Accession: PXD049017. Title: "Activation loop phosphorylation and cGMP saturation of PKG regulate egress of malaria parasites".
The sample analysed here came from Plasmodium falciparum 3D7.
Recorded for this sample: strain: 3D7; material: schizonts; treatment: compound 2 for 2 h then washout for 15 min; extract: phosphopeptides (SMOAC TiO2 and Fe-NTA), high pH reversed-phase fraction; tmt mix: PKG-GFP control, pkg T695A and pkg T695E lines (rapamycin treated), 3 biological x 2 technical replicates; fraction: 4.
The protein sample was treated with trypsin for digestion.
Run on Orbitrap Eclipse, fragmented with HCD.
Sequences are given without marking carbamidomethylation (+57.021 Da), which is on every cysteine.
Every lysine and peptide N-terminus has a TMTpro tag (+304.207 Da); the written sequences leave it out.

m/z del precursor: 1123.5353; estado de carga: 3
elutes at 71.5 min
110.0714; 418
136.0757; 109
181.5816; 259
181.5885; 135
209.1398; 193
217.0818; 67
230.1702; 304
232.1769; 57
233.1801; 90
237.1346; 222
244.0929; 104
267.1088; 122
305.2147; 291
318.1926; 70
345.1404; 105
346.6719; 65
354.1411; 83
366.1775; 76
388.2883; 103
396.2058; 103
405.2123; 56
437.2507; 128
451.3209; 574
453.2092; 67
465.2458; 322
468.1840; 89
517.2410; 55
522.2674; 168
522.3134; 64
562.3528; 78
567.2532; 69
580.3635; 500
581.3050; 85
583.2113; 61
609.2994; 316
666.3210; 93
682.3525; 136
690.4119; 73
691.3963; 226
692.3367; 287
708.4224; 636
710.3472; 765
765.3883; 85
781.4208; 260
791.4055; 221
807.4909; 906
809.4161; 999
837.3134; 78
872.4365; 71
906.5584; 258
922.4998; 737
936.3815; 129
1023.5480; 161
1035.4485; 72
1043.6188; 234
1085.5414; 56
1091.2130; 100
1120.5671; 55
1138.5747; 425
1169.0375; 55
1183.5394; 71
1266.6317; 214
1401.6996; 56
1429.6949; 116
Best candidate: CGSTVITDQYVS[Phospho]GQDNSEHVVQEK
Posterior probability: 0.55
Lower-ranked matches: CGSTVITDQYVSGQDNS[Phospho]EHVVQEK (confidence 0.45)
Precursor neutral mass: 3367.584 Da
What each peak is, assuming the first: 110.0714: imm. H; 136.0757: imm. Y; 209.1398: int HV-28; 217.0818: int TD; 237.1346: int HV; 244.0929: int DQ; 267.1088: int EH; 305.2147: tag ion; 345.1404: int TDQ; 354.1411: int SEH; 366.1775: int EHV; 437.2507: a1; 451.3209: y1; 453.2092: int SEHV; 465.2458: b1; 468.1840: int NSEH; 522.2674: b2; 522.3134: y6^2+; 562.3528: y2-18; 580.3635: y2; 581.3050: a3; 609.2994: b3; 682.3525: a4; 690.4119: y3-18; 691.3963: y3-17; 692.3367: b4-18; 708.4224: y3; 710.3472: b4; 781.4208: a5; 791.4055: b5-18; 807.4909: y4; 809.4161: b5; 906.5584: y5; 922.4998: b6; 1023.5480: b7; 1043.6188: y6; 1120.5671: b8-18; 1138.5747: b8; 1266.6317: b9; 1401.6996: a10; 1429.6949: b10